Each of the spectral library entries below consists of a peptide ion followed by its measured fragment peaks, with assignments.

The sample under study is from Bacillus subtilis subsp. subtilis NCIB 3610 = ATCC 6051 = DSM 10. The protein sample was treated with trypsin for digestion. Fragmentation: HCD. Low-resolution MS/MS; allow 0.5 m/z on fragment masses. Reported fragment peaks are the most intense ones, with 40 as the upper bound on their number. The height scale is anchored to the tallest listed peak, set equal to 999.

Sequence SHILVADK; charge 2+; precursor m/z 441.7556
207.08 58 b2-18
208.06 187
211.11 102
213.10 50
223.17 51
225.16 999 b2
226.16 125
227.19 164
232.16 63
244.19 80 y2-18
251.21 52
262.13 211 y2
269.15 93
284.16 66
308.14 52
312.14 245
320.18 55 b3-18
326.28 71
329.15 95
333.13 267 y3
338.19 368 b3
339.15 71
382.19 100
397.14 52
398.25 228 y7^2
399.10 100
407.22 126
408.22 55
424.22 404
425.19 348
432.35 254 y4
433.29 54
451.14 157 b4
545.29 306 y5
546.30 68 y5 13C
550.19 83 b5
559.21 55
658.31 465 y6
659.32 116 y6 13C
736.23 50 b7
Match confidence: 99%

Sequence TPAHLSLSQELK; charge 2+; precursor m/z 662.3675
209.15 271
216.10 147
223.17 219
251.25 334
252.19 220
258.14 167
260.17 745 y2
270.15 255 b3
306.11 272
332.18 156
345.12 202
371.35 336
379.20 254 a4
389.16 277 y3 or b4-18
407.17 403 b4
419.22 150
448.24 181
502.11 176 b5-18
509.88 161
520.19 342 b5
527.87 879 y9^2
545.41 222
563.36 280 y10^2
589.20 167 b6-18
604.23 328 y5
612.02 459 y11^2
640.38 245
653.52 221 parent-18^2
702.26 182 b7-18
717.25 212 y6
789.40 155 b8-18
795.48 195
804.36 999 y7
805.40 238 y7 13C
917.48 990 y8
918.52 242 y8 13C
1054.50 300 y9
1064.45 377 b10
1125.51 218 y10
1126.47 150 y10 13C
Match confidence: 99%

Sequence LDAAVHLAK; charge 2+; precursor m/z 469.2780
201.14 427 a2
218.17 191 y2
223.17 157
229.06 999 b2
237.27 150
241.11 201
248.22 133
251.18 413
258.18 530
300.14 355 b3
308.21 155
331.22 275 y3
339.78 126
350.19 181
351.24 119
355.21 303 y7^2
379.20 238
390.19 178
412.86 188 y8^2
421.15 226
446.85 181
452.03 199
460.62 390
464.20 149
492.26 358
494.19 219
563.16 169
567.34 434 y5
607.25 304 b6
638.31 411 y6
652.24 648
678.25 215
709.29 928 y7
710.32 233 y7 13C
730.22 175
751.30 183
789.30 218
807.32 565
824.42 921 y8
825.40 261 y8 13C
Match confidence: 99%

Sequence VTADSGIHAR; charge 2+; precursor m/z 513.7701
201.08 322 b2
208.97 39
246.16 104 y2
254.10 179 b3-18
274.13 37
288.16 48
320.87 176 y6^2
369.21 44
378.23 311 y7^2
378.91 71
383.16 217 y3
387.07 64 b4
404.59 90
413.90 505 y8^2
455.32 47 y9-18^2
464.45 374 y9^2
469.11 83
470.00 49
474.47 51
477.94 39
496.17 227 y4
497.12 46 y4 13C
504.69 105 parent-18^2
505.39 106
508.66 69
553.26 250 y5
554.25 59 y5 13C
597.40 38
640.30 485 y6
641.31 111 y6 13C
697.45 52
738.16 55
755.29 728 y7
756.29 206 y7 13C
808.31 74 y8-18
809.44 44 y8-18 13C
826.35 999 y8
827.44 305 y8 13C
927.35 221 y9
928.44 68 y9 13C
Match confidence: 99%